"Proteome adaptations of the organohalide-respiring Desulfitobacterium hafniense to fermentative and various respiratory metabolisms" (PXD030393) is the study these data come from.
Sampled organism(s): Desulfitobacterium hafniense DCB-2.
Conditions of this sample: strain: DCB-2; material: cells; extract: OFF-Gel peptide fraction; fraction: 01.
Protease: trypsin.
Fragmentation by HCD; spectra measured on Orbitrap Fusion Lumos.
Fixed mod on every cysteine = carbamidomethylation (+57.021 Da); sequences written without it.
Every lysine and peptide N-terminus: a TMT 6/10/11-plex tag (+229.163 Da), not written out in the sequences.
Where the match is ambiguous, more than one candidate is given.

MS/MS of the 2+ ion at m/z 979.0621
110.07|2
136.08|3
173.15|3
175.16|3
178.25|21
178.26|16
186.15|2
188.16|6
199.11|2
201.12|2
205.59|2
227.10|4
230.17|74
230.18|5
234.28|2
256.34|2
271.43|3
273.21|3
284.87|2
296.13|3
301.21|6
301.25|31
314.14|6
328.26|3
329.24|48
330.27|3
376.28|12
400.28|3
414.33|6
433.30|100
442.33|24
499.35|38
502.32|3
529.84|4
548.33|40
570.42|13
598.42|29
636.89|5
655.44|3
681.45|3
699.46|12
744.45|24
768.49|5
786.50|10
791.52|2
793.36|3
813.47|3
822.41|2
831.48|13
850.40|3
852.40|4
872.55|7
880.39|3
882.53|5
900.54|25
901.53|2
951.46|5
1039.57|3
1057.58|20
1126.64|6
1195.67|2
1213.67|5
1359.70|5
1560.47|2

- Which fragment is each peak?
  376.28 [y1+] | 433.30 [y2+] | 548.33 [y3+] | 744.45 [y5+] | 831.48 [y6+] | 1057.58 [y8+] | 1359.70 [y11+] | 329.24 [b1+] | 442.33 [b2+] | 499.35 [b3+] | 598.42 [b4+] | 699.46 [b5+] | 786.50 [b6+] | 900.54 [b7+] | 1126.64 [b9+] | 1213.67 [b10+] | 813.47 [y6-H2O+] | 1039.57 [y8-H2O+] | 681.45 [b5-H2O+] | 768.49 [b6-H2O+] | 882.53 [b7-H2O+] | 1195.67 [b10-H2O+] | 301.25 [a1+] | 414.33 [a2+] | 570.42 [a4+] | 872.55 [a7+] | 199.11 [int. PE-CO] | 201.12 [int. VT] | 227.10 [int. PE] | 296.13 [int. PES-H2O] | 314.14 [int. PES] | 230.17 [intact tag]

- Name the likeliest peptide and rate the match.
  VIGVTSNPESPVN(+0.98)GK
Certainty: 0.99